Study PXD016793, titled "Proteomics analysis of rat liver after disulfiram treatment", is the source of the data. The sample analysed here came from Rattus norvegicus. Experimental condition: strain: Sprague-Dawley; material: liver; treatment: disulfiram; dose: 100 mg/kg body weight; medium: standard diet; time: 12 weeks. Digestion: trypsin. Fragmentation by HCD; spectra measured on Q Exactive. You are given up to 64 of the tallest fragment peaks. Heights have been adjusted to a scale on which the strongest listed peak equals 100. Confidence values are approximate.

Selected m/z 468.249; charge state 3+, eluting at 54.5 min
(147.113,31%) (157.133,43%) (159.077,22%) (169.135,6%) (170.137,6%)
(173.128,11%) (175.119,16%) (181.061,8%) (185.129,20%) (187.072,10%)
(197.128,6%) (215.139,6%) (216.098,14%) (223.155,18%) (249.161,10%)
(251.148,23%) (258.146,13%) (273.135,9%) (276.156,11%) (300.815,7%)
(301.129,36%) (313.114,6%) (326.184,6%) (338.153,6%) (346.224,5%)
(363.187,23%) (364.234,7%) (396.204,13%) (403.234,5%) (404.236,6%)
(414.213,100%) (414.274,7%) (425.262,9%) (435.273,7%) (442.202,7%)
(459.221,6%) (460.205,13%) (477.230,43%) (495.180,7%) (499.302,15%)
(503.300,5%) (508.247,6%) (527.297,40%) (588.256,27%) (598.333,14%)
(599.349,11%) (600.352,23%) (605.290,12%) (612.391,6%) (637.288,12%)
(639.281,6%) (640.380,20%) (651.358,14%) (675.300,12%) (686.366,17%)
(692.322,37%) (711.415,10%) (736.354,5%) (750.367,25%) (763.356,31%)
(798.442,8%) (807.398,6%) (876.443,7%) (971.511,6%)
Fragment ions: 414.213 = b3+, 477.230 = y4+, 157.133 = IA-CO internal, 527.297 = b4+, 692.322 = y6+, 301.129 = YH internal, 763.356 = y7+, 147.113 = y1+, 588.256 = y5-NH3+, 251.148 = HL internal, 363.187 = y3+, 159.077 = AS internal, 640.380 = b5+, 185.129 = IA internal, 223.155 = HL-CO internal, 499.302 = a4+, 216.098 = SQ internal, 396.204 = b3-H2O+, 460.205 = y4-NH3+, 258.146 = y2-H2O+, 605.290 = y5+, 675.300 = y6-NH3+, 276.156 = y2+, 711.415 = b6+, 249.161 = a2+, 273.135 = YH-CO internal, 798.442 = b7+, 876.443 = y8+, 364.234 = HLI internal, 435.273 = HLIA internal, 971.511 = y9-H2O+, 459.221 = y4-H2O+, 338.153 = y6-NH3++
Best hit: LYHLIASQNSEK
Certainty: 0.99
Also possible: nothing close
Molecular formula: C62H99N17O20
Explained intensity: 71%
From protein: Serpin family A member 4 (Serpina4, A0ABK0LIE8)
Taxon: Rattus norvegicus
Order not shown by the fragments: L1-H3